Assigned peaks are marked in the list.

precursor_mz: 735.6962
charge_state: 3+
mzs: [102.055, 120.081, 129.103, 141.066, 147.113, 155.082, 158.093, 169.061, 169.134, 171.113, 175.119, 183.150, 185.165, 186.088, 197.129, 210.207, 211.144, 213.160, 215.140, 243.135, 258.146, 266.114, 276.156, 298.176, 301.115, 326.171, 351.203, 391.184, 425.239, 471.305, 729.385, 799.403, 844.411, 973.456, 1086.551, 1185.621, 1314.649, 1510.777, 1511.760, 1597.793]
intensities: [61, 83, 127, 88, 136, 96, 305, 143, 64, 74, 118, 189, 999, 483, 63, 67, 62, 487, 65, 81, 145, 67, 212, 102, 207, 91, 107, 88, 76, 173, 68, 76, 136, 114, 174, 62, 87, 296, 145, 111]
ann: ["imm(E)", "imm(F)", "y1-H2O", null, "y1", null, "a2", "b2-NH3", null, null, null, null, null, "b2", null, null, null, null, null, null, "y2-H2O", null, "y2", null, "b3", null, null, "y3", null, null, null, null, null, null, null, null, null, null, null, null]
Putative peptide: NADLGLAFDGDGDRLIAVDEK with an M+1 precursor
Conf.: 30%

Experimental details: The biological material was derived from Bacillus subtilis subsp. subtilis str. 168. Conditions of this sample: strain: 168. Enzyme used for proteolysis: trypsin. Instrument | Q Exactive.